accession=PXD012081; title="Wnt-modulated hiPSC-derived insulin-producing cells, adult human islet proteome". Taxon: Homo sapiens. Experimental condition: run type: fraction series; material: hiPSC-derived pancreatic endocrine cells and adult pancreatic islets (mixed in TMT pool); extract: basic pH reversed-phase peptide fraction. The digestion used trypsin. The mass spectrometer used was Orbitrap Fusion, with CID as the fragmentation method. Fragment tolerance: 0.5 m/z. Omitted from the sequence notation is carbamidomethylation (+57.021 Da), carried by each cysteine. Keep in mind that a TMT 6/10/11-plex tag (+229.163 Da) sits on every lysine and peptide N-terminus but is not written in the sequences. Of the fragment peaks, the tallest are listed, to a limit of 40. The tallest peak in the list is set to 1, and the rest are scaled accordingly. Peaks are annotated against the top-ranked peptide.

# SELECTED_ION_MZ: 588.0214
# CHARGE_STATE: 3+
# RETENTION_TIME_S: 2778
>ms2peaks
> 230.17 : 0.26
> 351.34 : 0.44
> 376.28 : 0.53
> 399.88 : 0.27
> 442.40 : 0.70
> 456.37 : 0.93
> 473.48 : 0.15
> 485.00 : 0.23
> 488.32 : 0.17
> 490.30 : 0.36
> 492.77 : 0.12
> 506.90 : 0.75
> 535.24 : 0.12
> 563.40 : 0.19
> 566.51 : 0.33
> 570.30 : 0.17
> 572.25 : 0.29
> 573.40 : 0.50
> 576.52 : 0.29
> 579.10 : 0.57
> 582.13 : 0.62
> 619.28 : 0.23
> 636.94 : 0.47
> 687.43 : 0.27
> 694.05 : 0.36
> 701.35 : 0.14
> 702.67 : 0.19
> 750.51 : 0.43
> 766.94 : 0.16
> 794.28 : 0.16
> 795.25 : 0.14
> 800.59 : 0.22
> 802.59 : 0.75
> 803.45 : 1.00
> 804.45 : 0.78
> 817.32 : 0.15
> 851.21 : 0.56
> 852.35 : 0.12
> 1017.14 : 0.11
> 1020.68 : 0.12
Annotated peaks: {"351.34": "b2^2+", "376.28": "y1", "399.88": "b3^2+", "456.37": "b4^2+", "490.30": "y2", "506.90": "b5^2+", "563.40": "b6-18^2+", "572.25": "b6^2+", "582.13": "prec-18^3+", "619.28": "y3", "636.94": "b7^2+", "694.05": "b8^2+", "701.35": "b2", "750.51": "y4", "851.21": "y5", "852.35": "y5 M+1"}
ID: KNPLTMENK
Confidence in the match: 0.99
Could also be: -
Modified residues: only the fixed ones
Formula: C69[13C]12H139N16[15N]3O21S
Monoisotopic mass: 1761.0427 Da
Precursor mass error: -0.2 ppm
Intensity explained: 47%
Protein match: Zinc finger MYM-type protein 2 (ZMYM2, Q9UBW7)
Residues: 1249-1257
Measured neutral mass: 1761.042 Da